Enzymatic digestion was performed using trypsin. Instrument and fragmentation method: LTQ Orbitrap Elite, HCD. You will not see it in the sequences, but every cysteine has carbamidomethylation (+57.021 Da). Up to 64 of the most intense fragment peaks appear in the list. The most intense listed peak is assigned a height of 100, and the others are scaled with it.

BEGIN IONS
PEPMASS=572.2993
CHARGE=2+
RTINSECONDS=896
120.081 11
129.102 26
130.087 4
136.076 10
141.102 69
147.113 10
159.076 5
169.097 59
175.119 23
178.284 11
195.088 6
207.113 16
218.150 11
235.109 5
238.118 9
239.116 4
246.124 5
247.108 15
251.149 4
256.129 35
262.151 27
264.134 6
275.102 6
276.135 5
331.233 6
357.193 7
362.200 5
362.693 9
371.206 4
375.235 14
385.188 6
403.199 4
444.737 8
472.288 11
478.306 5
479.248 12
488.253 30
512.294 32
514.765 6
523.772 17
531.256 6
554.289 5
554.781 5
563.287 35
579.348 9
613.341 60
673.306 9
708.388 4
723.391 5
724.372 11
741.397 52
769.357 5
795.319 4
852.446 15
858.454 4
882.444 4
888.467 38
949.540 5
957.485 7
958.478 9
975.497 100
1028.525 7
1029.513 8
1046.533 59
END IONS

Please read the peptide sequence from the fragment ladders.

Precursor m/z = 572.2993, charge = 2+, neutral mass = 1142.584 Da.

For the y series, read from the C-terminus and start from water plus a proton (19.018):
y1 175.119: +156.101 = R
y2 262.151: +87.032 = S
y3 375.235: +113.084 = L/I
y4 512.294: +137.059 = H
y5 613.341: +101.047 = T
y6 741.397: +128.056 = Q
y7 888.467: +147.070 = F
y8 975.497: +87.030 = S
y9 1046.533: +71.036 = A
Remaining mass between the last y ion and MH+: 97.06 = P

b series from the N-terminal end, starting value H+ (1.007):
b2 169.097: +168.090 = a gap (could be A + P, in either order)
b3 256.129: +87.032 = S
b4 403.199: +147.070 = F
b5 531.256: +128.057 = Q
b7 769.357: +238.101 = a gap (could be H + T, in either order)
b8 882.444: +113.087 = L/I
The last b ion falls 243.14 short of MH+ minus water, which corresponds to a gap (could be D + K, or R + S, in either order)

The matching sequence is PASFQTHISR, which has a calculated mass of 1142.583 Da. The steps do not tell L from I, so the letters chosen there are not shown by the ladders.

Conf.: confident, 99%
Ions assigned: y8 975.50, a2 141.10, y5 613.34, y9 1046.53, b2 169.10, y6 741.40, y7 888.47, b3 256.13, y4 512.29, y8++ 488.25, y2 262.15, y1 175.12, y9++ 523.77, internal-SF-CO 207.11, y3 375.24, y8-H2O++ 479.25, y6-NH3 724.37, Imm-F 120.08, y8-NH3 958.48, y6-NH3++ 362.69, b3-H2O 238.12, y9-NH3 1029.51, y7++ 444.74, y8-H2O 957.49, y9-H2O 1028.53, b7++ 385.19, y9-H2O++ 514.77, b5 531.26, y6-H2O++ 362.20, internal-SF 235.11, internal-FQ 276.14, y6-H2O 723.39, b7 769.36, internal-AS 159.08, b4 403.20, internal-TH 239.12, y6++ 371.21, b8 882.44, internal-HI 251.15